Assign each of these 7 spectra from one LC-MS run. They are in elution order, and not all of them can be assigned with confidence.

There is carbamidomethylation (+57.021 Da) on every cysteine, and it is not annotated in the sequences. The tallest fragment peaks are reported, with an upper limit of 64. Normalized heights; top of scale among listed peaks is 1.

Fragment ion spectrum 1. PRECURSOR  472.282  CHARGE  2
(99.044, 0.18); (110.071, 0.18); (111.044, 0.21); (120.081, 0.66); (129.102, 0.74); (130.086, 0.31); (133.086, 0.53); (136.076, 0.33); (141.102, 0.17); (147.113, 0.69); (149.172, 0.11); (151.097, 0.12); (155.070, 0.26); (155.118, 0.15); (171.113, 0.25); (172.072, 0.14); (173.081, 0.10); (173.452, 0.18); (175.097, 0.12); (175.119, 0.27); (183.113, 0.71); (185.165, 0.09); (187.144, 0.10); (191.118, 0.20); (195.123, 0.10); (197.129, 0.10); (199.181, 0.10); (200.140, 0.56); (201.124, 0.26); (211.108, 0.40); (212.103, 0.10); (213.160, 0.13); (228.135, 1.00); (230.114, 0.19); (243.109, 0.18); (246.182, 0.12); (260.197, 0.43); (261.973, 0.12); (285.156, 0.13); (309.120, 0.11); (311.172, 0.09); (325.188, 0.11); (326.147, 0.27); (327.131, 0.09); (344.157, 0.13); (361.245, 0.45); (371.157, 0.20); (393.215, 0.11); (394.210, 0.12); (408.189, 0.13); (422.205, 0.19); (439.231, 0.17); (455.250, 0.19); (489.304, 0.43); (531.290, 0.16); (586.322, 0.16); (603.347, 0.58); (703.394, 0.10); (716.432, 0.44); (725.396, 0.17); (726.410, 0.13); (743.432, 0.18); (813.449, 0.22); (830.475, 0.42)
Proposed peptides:
1) INLNGATLK [very high]
Molecular formula: C41H74N12O13 | Protein match: Autotransporter beta-domain protein (HMPREF0397_0697, D5RBW2) | Residues: 893-901 | Species: Fusobacterium nucleatum
Assigned peaks: 228.135: b2; 129.102: y1-18; 147.113: y1; 603.347: y6; 200.140: a2; 361.245: y3; 716.432: y7; 260.197: y2; 489.304: y5; 830.475: y8; 211.108: b2-17; 130.086: y1-17; 813.449: y8-17; 230.114: internal GAT; 243.109: internal NGA; 586.322: y6-17; 344.157: internal NGAT; 285.156: internal LNG; 212.103: internal GAT-18

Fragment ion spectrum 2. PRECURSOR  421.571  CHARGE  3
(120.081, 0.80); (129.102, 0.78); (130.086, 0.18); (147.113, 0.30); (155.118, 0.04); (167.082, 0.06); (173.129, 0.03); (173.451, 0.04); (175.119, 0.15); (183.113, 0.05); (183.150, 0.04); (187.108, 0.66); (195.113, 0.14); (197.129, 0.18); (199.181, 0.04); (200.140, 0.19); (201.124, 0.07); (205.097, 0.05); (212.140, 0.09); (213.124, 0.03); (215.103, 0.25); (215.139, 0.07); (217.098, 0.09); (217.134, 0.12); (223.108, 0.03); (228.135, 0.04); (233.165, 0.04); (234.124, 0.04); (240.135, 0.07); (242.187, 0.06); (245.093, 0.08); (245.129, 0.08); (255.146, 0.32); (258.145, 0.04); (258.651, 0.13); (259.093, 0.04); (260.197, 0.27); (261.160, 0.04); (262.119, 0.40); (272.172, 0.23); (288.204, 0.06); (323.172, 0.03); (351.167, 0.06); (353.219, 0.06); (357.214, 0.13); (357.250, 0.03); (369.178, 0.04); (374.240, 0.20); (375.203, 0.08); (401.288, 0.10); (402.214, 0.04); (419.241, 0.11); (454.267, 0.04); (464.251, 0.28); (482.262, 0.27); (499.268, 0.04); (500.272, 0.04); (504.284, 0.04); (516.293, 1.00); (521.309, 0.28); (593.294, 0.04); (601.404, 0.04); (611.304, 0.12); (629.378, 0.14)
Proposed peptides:
1) ELKEELFNLK [very high]
Molecular formula: C58H95N13O18 | Protein match: Large ribosomal subunit protein uL29 (rpmC, Q8RIG3) | Residues: 20-29 | Species: Fusobacterium nucleatum
Assigned peaks: 120.081: F immonium; 129.102: y1-18; 147.113: y1; 521.309: y4; 482.262: b4-18; 260.197: y2; 374.240: y3; 130.086: y1-17; 357.214: y3-17; 611.304: b5-18; 375.203: internal LFN; 215.139: a2; 353.219: b3-18; 242.187: y2-18; 500.272: b4; 261.160: y4^2; 504.284: y4-17

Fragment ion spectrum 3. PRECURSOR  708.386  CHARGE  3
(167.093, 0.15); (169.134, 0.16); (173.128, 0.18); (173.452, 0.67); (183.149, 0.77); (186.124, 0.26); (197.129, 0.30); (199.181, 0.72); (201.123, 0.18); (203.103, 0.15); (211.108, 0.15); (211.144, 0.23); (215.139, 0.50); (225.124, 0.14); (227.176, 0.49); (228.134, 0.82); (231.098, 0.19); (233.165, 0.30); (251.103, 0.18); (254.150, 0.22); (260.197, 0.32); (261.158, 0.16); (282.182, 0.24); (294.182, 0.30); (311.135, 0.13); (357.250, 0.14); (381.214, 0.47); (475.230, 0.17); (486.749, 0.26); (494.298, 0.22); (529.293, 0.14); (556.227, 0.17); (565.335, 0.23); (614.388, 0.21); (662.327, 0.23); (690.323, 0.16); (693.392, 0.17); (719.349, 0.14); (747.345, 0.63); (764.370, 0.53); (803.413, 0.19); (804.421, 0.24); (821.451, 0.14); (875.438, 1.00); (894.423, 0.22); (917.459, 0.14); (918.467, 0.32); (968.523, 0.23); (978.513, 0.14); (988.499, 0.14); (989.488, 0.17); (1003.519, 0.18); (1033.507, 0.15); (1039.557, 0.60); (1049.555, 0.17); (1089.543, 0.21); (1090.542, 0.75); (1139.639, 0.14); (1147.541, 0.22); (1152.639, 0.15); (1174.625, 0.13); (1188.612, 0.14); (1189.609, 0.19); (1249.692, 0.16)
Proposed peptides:
1) EIGDNTQIISITHSPVIASK [low]
Assigned peaks: 215.139: a2; 614.388: y6; 201.123: y4-17^2; 1139.639: y11; 225.124: b2-18; 821.451: y8-17
Apparently also in the isolation window: EREQFGKPIAFQQAISFK (3+), giving 294.182: y2; 381.214: y3; 494.298: y4; 565.335: y5; 690.323: b5; 693.392: y6; 747.345: b6; 875.438: b7; 968.523: y8; 1039.557: y9; 1152.639: y10; 1249.692: y11

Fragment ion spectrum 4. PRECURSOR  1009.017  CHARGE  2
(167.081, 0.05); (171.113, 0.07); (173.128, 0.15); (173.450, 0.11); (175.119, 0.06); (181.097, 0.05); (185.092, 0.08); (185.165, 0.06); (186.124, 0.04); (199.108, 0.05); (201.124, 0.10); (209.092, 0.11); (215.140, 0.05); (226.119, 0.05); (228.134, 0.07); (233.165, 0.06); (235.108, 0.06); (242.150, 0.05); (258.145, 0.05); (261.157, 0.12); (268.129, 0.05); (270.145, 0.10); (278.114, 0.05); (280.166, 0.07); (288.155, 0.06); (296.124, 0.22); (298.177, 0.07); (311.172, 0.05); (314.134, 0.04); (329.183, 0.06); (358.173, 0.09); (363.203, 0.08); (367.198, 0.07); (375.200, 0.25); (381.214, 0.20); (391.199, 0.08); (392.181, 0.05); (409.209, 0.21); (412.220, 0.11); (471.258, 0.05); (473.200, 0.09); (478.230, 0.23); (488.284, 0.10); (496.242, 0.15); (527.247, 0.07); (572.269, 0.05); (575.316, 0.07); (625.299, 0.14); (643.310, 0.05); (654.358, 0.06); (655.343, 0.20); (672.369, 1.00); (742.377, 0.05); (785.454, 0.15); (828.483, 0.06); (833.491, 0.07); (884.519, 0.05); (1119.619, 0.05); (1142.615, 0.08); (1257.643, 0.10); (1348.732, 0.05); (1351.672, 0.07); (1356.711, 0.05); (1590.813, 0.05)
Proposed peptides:
1) EPSLSFVDSGNVLPSINNK [very high]
Molecular formula: C88H141N23O31 | Protein match: Alpha-2-macroglobulin family protein (HMPREF0397_0223, D5RAI8) | Residues: 140-158 | Species: Fusobacterium nucleatum
Assigned peaks: 672.369: y6; 375.200: y3; 296.124: b3-18; 409.209: b4-18; 655.343: y6-17; 496.242: b5-18; 173.128: internal SL-28; 785.454: y7; 261.157: y2; 209.092: b2-18; 412.220: internal PSIN; 201.124: internal SL; 270.145: internal SLS-18; 1257.643: y12; 488.284: y4; 358.173: y3-17; 185.092: internal PS; 1142.615: y11; 298.177: internal PSL; 228.134: internal IN; 280.166: internal PSL-18; 575.316: y5; 654.358: y6-18; 288.155: internal SLS; 235.108: internal SF; 167.081: internal PS-18; 1356.711: y13; 742.377: b7-18; 471.258: y4-17; 643.310: b6-18; 884.519: y8; 1590.813: y15; 199.108: a2; 314.134: b3

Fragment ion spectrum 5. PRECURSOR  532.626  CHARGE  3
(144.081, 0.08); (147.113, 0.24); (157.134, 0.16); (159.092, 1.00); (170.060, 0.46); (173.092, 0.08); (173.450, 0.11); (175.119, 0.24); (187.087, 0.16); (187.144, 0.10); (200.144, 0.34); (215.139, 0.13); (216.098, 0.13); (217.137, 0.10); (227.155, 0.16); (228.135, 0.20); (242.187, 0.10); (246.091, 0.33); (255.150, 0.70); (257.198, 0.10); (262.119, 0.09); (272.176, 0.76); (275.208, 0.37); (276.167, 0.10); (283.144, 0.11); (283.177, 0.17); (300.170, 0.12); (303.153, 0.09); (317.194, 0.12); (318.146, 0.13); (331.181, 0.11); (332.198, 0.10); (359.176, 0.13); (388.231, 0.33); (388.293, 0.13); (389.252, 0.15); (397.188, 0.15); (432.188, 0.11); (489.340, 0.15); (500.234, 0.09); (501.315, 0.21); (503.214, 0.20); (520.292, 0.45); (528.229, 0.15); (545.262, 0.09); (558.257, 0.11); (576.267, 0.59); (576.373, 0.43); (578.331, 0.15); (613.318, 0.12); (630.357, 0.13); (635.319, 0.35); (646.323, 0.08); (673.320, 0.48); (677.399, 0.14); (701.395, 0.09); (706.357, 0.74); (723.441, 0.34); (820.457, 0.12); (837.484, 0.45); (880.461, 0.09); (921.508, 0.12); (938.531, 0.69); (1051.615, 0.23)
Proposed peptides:
1) WLGGMLTNFSTIKK [very high]
Molecular formula: C74H118N18O19S | Protein match: Small ribosomal subunit protein uS2 (rpsB, Q8RIH7) | Residues: 96-109 | Species: Fusobacterium nucleatum
Assigned peaks: 159.092: W immonium; 272.176: a2; 938.531: y8; 837.484: y7; 576.373: y5; 275.208: y2; 723.441: y6; 246.091: internal GGM; 147.113: y1; 1051.615: y9; 228.135: internal LGG; 489.340: y4; 388.293: y3; 359.176: internal LGGM; 921.508: y8-17; 820.457: y7-17; 300.170: b2; 257.198: y2-18

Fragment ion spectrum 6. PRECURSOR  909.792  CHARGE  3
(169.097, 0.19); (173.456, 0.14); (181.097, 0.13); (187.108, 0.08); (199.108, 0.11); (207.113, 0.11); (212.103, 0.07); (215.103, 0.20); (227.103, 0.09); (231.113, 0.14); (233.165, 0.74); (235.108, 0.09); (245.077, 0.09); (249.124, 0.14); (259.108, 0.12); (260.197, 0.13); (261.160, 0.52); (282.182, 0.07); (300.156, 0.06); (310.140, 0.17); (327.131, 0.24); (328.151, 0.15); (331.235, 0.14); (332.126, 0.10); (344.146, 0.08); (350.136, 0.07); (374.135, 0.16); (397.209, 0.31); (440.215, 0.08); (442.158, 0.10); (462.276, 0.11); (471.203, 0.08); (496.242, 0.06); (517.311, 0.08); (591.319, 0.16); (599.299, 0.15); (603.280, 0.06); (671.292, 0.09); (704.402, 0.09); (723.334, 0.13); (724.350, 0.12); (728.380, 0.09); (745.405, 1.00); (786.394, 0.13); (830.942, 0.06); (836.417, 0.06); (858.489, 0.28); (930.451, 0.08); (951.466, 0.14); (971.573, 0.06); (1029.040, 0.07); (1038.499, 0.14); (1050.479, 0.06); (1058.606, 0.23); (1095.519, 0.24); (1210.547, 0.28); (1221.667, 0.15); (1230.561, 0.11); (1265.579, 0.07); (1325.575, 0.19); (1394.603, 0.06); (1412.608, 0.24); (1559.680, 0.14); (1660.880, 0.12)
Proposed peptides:
1) VDEPTEPALDPNDLYSIIPMNQKK [high]
Molecular formula: C120H191N29O41S | Protein match: Glutaconyl-CoA decarboxylase subunit alpha (gcdA, D5RC23) | Residues: 294-317 | Species: Fusobacterium nucleatum
Assigned peaks: 745.405: y6; 397.209: internal PALD; 858.489: y7; 327.131: internal DPN; 1058.606: y9; 215.103: b2; 310.140: internal EPT-18; 328.151: internal EPT; 599.299: internal PMNQK; 1221.667: y10; 1660.880: y14; 442.158: internal DPND; 728.380: y6-17; 671.292: b6; 471.203: internal PMNQ; 517.311: y4; 187.108: a2; 440.215: internal LDPN; 344.146: b3; 282.182: internal PAL; 1029.040: y18^2; 830.942: y14^2; 300.156: internal ALD; 971.573: y8; 603.280: internal PNDLY; 496.242: internal PTEPA

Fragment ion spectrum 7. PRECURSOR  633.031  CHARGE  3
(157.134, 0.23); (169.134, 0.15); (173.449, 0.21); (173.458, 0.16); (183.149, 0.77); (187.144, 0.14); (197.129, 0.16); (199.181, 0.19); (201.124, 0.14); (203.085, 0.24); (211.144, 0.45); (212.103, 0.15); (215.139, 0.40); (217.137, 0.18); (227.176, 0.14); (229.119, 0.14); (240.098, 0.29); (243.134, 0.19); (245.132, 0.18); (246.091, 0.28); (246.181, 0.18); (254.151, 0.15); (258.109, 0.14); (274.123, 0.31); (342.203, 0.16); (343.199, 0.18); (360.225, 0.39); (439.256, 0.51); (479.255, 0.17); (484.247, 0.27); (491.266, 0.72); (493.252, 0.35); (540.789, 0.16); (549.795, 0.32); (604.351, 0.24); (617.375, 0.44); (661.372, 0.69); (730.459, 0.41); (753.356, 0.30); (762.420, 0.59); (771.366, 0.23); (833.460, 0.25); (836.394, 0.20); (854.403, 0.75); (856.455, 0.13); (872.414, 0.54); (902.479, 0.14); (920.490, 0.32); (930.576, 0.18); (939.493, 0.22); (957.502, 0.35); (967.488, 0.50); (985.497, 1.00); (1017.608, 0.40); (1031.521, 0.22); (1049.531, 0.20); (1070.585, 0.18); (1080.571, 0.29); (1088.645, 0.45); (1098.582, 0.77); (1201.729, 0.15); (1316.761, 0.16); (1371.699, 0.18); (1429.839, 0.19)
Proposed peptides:
1) EQPILDIASSIISNLRK [high]
Molecular formula: C83H145N23O27 | Protein match: Rqc2 homolog RqcH (rqcH, D5RAU6) | Residues: 63-79 | Species: Fusobacterium nucleatum
Assigned peaks: 1088.645: y10; 617.375: y5; 730.459: y6; 1017.608: y9; 240.098: b2-18; 1429.839: y13; 930.576: y8; 1316.761: y12; 1201.729: y11; 258.109: b2

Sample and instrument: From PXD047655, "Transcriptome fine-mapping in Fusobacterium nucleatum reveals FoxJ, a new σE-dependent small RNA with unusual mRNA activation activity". Sample origin: Fusobacterium nucleatum subsp. nucleatum ATCC 23726. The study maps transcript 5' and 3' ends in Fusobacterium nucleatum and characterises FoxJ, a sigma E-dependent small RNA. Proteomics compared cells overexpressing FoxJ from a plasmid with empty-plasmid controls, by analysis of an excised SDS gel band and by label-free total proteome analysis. The sample: strain: ATCC 23726; material: cells; genome: NZ_CP028109.1. Digestion was done with trypsin. Fragmentation by HCD; spectra measured on Orbitrap Fusion.